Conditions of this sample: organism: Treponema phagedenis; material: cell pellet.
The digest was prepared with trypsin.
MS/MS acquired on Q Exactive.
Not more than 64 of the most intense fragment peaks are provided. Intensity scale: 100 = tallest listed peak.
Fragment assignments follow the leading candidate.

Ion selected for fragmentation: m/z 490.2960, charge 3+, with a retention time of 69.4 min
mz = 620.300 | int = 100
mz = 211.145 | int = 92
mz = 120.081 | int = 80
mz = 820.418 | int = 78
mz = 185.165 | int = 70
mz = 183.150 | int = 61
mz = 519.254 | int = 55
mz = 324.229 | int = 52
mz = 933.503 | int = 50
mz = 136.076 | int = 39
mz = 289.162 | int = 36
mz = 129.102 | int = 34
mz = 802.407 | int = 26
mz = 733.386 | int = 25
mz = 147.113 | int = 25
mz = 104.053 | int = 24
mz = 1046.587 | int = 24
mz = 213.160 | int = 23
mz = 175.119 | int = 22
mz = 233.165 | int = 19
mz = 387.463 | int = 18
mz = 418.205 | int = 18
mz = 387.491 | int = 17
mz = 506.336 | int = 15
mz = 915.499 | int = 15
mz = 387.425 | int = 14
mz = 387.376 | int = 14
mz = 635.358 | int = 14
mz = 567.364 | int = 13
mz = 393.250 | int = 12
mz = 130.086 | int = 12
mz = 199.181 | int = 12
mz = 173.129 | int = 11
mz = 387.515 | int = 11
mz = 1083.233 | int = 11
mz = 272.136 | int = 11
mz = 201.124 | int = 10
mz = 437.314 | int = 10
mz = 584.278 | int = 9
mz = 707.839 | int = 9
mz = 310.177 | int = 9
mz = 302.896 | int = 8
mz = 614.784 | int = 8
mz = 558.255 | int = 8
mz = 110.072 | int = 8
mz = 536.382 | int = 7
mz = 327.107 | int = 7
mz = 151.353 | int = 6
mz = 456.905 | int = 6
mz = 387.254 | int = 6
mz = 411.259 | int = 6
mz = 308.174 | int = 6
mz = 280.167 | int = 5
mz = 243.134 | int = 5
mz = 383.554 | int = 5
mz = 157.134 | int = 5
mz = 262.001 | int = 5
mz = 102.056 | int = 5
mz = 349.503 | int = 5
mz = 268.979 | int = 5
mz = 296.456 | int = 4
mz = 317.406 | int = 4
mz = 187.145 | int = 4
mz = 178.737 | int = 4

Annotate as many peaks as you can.
175.119,y1
289.162,y2
418.205,y3
519.254,y4
620.300,y5
733.386,y6
820.418,y7
933.503,y8
1046.587,y9
213.160,b2
536.382,b5
272.136,y2-NH3
802.407,y7-H2O
915.499,y8-H2O
185.165,a2
173.129,int IS-CO
183.150,int IP-CO
201.124,int IS
211.145,int IP
324.229,int IPL
437.314,int IPLI
102.056,E immonium

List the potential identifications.
VIPLIISLTTENR
How sure: 0.99

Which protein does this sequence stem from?
Uncharacterized protein (FUT82_06750, A0A0B7GW28, Treponema phagedenis), residues 359 to 371.

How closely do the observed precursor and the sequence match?
Calculated m/z: 490.2960; error: +0.1 ppm.

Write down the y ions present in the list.
y1, y2, y3, y4, y5, y6, y7, y8 and y9.

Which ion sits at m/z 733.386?
m/z 733.386 is y6: the last 6 residues (LTTENR), charge 1+.